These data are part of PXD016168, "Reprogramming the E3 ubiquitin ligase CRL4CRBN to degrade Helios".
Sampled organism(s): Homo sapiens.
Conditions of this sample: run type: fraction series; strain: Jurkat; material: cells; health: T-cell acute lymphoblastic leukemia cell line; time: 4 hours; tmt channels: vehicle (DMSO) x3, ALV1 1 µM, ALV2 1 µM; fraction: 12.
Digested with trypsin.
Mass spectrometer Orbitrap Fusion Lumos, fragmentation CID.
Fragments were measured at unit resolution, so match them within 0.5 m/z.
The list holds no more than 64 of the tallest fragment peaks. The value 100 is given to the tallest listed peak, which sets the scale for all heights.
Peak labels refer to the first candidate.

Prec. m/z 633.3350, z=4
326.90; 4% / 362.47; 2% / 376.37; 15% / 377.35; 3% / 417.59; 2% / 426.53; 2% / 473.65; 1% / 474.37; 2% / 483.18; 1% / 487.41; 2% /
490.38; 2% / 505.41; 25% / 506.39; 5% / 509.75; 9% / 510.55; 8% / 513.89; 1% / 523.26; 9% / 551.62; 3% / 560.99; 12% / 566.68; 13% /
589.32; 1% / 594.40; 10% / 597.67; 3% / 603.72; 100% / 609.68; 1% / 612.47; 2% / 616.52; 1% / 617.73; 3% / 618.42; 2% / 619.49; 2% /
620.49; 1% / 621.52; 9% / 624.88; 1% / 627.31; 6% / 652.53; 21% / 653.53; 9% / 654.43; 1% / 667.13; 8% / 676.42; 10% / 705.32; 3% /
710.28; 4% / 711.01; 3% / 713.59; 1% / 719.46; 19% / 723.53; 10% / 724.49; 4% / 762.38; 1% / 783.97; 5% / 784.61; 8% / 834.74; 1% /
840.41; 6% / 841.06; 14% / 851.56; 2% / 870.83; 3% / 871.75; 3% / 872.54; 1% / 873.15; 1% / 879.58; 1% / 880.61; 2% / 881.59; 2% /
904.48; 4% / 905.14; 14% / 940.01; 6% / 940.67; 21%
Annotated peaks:
326.90 y(3)++
376.37 y(1)
377.35 y(1) M+1
505.41 y(2)
506.39 y(2) M+1
523.26 b(11)+++
560.99 b(12)+++
603.72 b(13)+++
627.31 b(3)
652.53 y(3)
653.53 y(3) M+1
676.42 b(15)+++
719.46 b(16)+++
723.53 y(4)
724.49 y(4) M+1
783.97 b(11)++
840.41 b(12)++
904.48 b(13)++
940.01 b(14)++
Putative peptide: [TMT6plex]-MEHVQADHELFLQAFEK[TMT6plex]
Assignment confidence: 0.99
Theoretical neutral mass: 2529.3092 Da | Bond coverage: 7 of 16 | Protein match: Polycomb protein SUZ12 (SUZ12, Q15022) | Position in protein: 76-92 | Species: Homo sapiens